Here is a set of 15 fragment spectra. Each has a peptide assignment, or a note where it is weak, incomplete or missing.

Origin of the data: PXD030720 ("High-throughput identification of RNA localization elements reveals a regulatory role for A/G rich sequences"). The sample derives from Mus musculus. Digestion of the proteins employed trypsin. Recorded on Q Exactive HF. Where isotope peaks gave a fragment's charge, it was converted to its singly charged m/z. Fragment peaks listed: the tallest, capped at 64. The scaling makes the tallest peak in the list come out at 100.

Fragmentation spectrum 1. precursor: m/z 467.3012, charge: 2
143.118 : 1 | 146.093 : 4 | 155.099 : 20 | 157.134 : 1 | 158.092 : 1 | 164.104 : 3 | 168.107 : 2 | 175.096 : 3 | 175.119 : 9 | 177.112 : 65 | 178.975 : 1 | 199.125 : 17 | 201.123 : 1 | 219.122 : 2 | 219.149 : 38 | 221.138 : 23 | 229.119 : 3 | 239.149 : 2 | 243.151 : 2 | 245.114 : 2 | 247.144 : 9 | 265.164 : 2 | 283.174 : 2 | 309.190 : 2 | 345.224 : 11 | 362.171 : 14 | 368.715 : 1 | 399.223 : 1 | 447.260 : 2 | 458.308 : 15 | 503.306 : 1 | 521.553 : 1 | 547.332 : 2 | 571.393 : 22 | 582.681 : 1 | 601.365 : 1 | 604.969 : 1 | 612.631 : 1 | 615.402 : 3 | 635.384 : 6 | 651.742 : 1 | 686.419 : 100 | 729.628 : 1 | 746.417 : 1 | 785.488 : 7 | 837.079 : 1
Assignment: none found

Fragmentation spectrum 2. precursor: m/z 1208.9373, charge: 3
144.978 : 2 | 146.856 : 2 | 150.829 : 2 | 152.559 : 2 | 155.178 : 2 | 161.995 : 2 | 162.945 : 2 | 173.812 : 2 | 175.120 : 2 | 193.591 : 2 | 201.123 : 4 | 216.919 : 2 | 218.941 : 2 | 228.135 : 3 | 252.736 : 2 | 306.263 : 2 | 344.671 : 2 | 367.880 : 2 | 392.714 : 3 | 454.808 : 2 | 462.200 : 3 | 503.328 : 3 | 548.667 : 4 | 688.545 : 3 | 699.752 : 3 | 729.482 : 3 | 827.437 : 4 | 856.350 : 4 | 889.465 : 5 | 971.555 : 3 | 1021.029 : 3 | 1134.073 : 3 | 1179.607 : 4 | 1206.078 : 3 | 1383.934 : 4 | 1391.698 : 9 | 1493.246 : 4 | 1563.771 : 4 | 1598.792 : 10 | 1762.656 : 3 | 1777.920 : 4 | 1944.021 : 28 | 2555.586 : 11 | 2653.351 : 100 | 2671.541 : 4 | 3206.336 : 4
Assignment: EVSLADDIEPAQGEAGVPAPHENPTAQQIMQLLR
Probability: 0.60
Peak labels:
* 175.120 = y1
* 201.123 = a2
* 228.135 = int. AGV
* 1391.698 = y26^2+
* 1598.792 = y30^2+
* 1944.021 = y17
* 2653.351 = y25

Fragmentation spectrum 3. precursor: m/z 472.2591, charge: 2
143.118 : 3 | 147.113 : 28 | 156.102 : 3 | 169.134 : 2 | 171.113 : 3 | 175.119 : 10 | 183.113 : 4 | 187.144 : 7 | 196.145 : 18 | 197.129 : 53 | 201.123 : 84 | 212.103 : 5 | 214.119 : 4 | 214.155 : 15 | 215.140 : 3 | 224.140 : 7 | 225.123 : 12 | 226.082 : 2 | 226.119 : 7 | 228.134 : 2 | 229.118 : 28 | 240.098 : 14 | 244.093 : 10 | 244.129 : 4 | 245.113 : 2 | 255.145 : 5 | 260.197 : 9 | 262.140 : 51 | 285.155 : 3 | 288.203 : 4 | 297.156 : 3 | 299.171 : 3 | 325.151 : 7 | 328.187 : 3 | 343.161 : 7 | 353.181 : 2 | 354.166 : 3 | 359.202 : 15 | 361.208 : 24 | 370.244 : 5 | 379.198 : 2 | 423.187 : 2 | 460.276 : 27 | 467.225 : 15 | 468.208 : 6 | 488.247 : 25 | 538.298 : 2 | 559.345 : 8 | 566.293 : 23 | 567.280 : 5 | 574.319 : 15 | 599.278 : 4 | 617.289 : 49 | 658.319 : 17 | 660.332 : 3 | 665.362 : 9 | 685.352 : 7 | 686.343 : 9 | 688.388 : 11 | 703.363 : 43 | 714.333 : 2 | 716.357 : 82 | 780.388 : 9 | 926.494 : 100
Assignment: no peptide assigned

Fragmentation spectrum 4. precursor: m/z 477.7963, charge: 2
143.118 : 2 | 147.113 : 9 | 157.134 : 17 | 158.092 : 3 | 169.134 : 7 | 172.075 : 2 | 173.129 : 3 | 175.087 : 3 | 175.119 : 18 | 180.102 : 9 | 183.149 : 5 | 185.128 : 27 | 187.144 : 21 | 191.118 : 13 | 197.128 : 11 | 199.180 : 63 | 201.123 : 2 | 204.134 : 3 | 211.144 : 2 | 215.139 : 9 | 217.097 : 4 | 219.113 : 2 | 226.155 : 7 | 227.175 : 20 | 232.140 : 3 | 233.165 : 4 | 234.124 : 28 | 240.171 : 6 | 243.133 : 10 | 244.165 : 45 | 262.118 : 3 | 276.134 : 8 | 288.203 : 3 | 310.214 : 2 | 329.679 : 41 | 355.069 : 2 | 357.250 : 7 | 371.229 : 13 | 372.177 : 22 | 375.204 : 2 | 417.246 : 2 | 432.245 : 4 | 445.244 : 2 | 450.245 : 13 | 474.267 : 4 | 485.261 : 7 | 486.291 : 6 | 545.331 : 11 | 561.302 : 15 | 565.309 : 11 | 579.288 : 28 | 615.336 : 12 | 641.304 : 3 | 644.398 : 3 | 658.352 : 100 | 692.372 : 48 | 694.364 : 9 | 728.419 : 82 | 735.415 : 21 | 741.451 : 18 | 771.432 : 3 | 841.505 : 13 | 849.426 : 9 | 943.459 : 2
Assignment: IIIEELPK
Probability: 0.99
Peak labels:
* 147.113 = y1
* 199.180 = a2
* 226.155 = y2-H2O
* 227.175 = b2
* 244.165 = y2
* 357.250 = y3
* 372.177 = int. IEE
* 485.261 = int. IIEE
* 486.291 = y4
* 615.336 = y5
* 728.419 = y6
* 841.505 = y7

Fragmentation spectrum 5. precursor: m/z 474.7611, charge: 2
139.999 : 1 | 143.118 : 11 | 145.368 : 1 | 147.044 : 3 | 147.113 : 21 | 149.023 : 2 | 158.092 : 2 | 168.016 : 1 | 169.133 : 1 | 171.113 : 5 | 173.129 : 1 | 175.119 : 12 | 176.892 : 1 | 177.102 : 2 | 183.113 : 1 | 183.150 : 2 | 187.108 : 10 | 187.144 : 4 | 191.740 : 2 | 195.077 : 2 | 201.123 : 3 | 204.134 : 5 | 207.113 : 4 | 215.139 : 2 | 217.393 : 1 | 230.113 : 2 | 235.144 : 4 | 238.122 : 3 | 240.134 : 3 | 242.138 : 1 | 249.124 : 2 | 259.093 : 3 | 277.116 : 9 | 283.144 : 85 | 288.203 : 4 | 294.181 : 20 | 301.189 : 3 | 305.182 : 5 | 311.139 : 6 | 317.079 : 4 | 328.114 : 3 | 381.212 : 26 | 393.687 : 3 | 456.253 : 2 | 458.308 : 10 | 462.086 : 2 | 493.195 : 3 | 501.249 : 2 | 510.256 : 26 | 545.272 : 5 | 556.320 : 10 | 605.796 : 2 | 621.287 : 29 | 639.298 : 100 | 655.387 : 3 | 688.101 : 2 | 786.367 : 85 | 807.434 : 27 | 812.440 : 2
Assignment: none found

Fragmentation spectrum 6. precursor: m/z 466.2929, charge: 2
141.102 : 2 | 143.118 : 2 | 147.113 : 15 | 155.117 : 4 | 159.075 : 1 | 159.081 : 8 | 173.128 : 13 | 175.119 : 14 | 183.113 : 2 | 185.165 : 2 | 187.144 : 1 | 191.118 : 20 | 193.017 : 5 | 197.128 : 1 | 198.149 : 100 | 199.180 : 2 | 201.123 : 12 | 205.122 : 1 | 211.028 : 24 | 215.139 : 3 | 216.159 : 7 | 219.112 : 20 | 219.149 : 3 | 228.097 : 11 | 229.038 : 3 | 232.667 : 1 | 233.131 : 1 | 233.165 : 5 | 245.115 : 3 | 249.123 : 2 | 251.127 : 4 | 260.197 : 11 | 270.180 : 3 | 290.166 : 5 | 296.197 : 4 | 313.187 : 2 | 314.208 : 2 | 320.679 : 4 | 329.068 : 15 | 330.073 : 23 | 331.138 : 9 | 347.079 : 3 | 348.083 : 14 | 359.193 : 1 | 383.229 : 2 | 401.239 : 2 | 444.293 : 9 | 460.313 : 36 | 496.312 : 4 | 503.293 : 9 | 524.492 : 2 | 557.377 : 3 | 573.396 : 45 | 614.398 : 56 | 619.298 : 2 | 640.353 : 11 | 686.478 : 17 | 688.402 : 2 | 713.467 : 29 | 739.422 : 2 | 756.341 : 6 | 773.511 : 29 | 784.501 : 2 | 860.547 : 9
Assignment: unassigned

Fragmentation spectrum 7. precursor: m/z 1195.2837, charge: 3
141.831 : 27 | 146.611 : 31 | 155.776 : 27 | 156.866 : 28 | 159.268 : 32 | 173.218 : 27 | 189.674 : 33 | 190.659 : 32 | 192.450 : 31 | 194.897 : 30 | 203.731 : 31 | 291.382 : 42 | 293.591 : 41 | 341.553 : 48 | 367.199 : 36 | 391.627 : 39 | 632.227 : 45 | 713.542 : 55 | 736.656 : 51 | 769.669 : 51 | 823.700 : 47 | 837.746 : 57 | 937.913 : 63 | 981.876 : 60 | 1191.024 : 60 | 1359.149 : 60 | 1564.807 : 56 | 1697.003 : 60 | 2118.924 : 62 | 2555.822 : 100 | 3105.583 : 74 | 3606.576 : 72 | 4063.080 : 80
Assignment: not identified

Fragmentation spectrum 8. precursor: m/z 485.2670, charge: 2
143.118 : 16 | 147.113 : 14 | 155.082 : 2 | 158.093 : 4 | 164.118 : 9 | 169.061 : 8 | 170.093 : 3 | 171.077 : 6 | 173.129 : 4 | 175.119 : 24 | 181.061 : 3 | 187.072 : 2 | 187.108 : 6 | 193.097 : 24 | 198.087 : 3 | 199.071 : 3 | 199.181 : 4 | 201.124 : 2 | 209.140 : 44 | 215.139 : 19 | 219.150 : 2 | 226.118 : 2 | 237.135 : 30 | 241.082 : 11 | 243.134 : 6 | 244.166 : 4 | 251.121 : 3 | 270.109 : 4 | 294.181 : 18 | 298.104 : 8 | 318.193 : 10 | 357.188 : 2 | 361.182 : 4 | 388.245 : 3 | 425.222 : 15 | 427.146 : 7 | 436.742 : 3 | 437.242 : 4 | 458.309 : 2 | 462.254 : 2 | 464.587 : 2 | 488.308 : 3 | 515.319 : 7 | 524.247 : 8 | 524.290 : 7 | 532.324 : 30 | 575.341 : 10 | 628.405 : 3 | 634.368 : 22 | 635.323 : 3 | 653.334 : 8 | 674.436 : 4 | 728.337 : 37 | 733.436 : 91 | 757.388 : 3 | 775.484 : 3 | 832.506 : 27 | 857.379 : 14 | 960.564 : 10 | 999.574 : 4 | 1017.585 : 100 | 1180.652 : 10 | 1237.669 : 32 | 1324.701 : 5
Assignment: none found

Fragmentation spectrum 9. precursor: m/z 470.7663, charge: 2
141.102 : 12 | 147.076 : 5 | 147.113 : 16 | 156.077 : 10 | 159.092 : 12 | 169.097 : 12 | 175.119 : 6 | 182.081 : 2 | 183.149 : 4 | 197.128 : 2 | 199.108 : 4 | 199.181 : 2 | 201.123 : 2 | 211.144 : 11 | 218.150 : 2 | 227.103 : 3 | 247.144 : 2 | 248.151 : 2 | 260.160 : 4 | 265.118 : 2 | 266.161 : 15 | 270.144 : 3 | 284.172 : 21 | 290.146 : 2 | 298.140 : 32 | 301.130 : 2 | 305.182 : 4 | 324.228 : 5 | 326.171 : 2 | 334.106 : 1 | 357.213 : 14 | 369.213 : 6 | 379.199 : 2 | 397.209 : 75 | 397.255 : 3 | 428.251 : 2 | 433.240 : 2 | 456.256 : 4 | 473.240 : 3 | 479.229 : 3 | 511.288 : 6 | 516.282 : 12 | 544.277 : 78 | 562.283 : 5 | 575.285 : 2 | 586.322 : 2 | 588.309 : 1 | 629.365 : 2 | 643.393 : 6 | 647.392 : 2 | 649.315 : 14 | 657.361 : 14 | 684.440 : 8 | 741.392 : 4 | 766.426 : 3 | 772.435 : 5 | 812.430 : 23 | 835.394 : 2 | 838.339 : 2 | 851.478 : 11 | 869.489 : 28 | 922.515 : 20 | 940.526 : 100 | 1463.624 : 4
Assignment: unassigned

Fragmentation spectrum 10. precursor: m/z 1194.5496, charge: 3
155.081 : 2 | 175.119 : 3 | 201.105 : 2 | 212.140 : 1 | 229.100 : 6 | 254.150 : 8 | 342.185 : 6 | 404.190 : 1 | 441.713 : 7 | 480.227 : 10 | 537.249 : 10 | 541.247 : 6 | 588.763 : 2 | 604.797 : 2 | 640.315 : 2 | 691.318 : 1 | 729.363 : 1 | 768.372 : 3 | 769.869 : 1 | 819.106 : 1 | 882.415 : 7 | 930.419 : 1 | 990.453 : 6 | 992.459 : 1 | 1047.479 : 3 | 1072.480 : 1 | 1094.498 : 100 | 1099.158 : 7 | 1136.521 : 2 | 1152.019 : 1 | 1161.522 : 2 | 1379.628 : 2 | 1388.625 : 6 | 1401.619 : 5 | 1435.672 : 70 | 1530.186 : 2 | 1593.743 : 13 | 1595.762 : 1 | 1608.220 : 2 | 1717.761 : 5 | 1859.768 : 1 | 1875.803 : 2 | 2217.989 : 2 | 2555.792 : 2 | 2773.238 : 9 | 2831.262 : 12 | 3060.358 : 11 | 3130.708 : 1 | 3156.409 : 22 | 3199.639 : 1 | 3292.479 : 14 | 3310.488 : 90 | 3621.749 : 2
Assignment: GTIPGPPMGPGPAMGPEGAANMGTPMIPDNGAVHNDR
Probability: 0.90
Peak labels:
* 155.081 = int. PG
* 175.119 = y1
* 201.105 = int. PM-CO
* 229.100 = int. PM
* 254.150 = b3-H2O
* 342.185 = int. PMI
* 404.190 = y3
* 441.713 = y8^2+
* 480.227 = int. PGPPM
* 537.249 = int. PGPPMG
* 541.247 = y4
* 640.315 = y5
* 768.372 = y7
* 882.415 = y8
* 1094.498 = y10
* 1152.019 = y23-H2O^2+
* 1435.672 = y13
* 1530.186 = y31^2+
* 1593.743 = y15
* 2831.262 = y29
* 3156.409 = y32
* 3292.479 = b35
* 3310.488 = y34

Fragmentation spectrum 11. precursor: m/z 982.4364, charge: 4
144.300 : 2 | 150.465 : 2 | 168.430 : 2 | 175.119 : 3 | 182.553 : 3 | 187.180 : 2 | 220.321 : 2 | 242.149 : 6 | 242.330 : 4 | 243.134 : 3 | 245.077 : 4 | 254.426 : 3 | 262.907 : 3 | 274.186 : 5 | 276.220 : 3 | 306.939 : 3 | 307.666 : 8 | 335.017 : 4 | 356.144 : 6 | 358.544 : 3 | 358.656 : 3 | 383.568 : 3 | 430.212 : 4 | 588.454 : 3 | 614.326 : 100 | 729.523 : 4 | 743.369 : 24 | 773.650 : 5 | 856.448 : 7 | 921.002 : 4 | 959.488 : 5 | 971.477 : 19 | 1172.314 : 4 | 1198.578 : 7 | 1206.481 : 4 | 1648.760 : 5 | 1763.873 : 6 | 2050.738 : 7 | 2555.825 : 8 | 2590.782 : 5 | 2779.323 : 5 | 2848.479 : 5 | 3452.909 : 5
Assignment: EELAELAQQANPEEIQLGEDEDEDEMDLEPNEVR
Probability: 0.60
Peak labels:
* 175.119 = y1
* 242.149 = int. IQ
* 243.134 = int. EL
* 245.077 = int. ED
* 274.186 = y2
* 307.666 = y5^2+
* 356.144 = int. PEE
* 614.326 = y5
* 743.369 = y6
* 856.448 = y7
* 971.477 = y8
* 1648.760 = b15-NH3

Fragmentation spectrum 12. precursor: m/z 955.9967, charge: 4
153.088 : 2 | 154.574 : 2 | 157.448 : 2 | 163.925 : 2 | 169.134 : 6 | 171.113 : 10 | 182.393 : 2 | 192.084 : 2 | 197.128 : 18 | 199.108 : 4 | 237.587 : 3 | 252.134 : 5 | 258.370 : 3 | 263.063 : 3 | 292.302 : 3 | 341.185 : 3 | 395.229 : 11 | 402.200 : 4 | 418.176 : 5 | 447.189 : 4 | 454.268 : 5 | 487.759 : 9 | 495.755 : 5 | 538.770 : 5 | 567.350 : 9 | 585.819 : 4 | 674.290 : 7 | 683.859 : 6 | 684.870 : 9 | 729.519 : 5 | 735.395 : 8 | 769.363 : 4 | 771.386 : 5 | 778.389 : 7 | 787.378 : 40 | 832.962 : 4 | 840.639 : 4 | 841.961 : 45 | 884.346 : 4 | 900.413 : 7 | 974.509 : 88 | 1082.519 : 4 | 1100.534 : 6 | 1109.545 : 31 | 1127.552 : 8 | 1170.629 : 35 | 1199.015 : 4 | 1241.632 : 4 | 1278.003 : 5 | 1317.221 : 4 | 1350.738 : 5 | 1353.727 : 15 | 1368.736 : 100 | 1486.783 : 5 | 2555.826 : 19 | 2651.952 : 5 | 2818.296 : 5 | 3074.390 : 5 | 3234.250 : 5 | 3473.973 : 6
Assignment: AM(ox)QAAGQIPATALLPTM(ox)TPDGLAVTPTPVPVVGSQMTR
Probability: 0.90
Peak labels:
* 169.134 = int. PV-CO
* 171.113 = int. GL
* 197.128 = int. PV
* 199.108 = int. PT
* 341.185 = int. PATA
* 395.229 = int. PTPV
* 418.176 = b4
* 447.189 = int. PTM(ox)T
* 454.268 = int. PATAL
* 487.759 = y9^2+
* 567.350 = int. PATALL
* 585.819 = y11^2+
* 674.290 = b7
* 684.870 = y13^2+
* 735.395 = y14^2+
* 769.363 = b8-H2O
* 778.389 = y7
* 787.378 = b8
* 974.509 = y9
* 1109.545 = b12-H2O
* 1127.552 = b12
* 1170.629 = y11
* 1353.727 = b14
* 1368.736 = y13

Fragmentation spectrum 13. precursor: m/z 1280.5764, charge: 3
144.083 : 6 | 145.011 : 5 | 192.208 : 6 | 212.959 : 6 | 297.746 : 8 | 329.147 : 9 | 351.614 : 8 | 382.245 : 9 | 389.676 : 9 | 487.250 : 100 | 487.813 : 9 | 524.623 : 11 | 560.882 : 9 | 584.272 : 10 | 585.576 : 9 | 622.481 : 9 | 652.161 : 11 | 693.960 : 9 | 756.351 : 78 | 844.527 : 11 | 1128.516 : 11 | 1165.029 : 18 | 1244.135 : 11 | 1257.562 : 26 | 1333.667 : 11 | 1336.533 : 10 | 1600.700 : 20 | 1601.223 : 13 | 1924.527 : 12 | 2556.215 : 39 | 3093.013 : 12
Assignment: EIAEQADEDNIVDAAENNSGEQRPM(ox)EIVPGDPENK
Probability: 0.60
Peak labels:
* 329.147 = int. AEQ
* 487.250 = y4
* 584.272 = y5-H2O
* 756.351 = y7
* 1128.516 = y20^2+

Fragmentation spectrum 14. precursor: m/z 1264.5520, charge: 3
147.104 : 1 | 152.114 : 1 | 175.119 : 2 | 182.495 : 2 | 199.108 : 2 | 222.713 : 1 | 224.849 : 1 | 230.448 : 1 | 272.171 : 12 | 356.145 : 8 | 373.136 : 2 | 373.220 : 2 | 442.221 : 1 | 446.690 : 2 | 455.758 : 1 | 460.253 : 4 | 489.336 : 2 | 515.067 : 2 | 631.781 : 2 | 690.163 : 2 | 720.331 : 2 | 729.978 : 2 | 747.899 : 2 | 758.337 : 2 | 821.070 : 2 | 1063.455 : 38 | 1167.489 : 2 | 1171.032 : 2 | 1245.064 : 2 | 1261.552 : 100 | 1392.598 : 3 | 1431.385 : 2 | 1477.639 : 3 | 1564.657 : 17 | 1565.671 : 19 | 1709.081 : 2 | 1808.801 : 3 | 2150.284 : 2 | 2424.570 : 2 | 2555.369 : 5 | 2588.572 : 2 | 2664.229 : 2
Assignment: EDQPEEFTATSGYTQSTIEISSEPTPMDEMSTPR
Probability: 0.90
Peak labels:
* 175.119 = y1
* 199.108 = int. PT
* 272.171 = y2
* 356.145 = int. PEE
* 373.136 = b3
* 373.220 = y3
* 460.253 = y4
* 720.331 = y6
* 1063.455 = y9
* 1261.552 = y11
* 1477.639 = y13
* 1564.657 = y14
* 1565.671 = y14 M+1

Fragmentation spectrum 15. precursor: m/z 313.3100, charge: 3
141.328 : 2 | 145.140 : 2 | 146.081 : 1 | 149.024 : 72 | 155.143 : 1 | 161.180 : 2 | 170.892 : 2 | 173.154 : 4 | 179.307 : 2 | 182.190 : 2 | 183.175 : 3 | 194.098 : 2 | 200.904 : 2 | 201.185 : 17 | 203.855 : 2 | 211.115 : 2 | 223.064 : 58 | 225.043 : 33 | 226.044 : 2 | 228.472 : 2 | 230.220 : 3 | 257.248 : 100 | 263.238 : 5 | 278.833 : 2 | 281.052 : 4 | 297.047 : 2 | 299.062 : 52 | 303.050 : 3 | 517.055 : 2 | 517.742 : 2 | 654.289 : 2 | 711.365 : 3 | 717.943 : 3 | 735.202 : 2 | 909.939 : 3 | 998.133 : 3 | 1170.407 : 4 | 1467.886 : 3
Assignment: unassigned